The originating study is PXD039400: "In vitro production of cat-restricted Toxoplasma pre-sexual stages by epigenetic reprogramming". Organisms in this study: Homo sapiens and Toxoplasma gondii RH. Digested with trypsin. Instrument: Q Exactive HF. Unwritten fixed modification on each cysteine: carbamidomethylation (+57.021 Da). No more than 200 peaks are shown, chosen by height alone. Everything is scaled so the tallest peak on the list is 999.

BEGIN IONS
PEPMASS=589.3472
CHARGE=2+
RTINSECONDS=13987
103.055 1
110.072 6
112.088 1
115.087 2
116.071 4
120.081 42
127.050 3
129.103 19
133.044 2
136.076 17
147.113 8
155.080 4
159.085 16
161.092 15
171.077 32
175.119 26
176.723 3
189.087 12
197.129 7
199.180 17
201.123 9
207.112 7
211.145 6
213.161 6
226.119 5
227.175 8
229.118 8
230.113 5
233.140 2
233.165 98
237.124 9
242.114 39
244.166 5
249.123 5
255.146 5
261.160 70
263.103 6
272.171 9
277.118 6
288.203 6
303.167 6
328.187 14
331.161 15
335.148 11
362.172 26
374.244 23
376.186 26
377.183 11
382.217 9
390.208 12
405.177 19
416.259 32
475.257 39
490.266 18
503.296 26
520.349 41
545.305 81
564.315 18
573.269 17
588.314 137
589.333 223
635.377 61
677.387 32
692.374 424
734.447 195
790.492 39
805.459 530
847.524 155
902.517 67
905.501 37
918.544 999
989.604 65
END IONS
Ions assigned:
147.113  y1 +K
520.349  y4 +FLL
635.377  y5 +D
734.447  y6 +V
847.524  y7 +I
989.604  y9 +AA
189.087  b2 +TS
331.161  b4 +AA
129.103  y1-H2O
171.077  b2-H2O
242.114  b3-H2O
161.092  a2
303.167  a4
120.081  imm. F
First choice: TSAAIVDFLLK
Probability correct: 99%
Other contenders: nothing close
PTMs: none; Elemental formula: C55H92N12O16; Monoisotopic mass: 1176.6754 Da; Error: +3.8 ppm; Intensity explained: 18%; Source protein: Thioredoxin domain protein (BN1205_075635, A0A0F7UZN1); Residues the ladder does not order: T1-S2, F8-L10
Probably co-isolated: FIIIFEQIR (2+), giving y1 175.119, b2 261.160, y2 288.203, b3 374.244, y3 416.259, y4 545.305, y5 692.374, y6 805.459, y7 918.544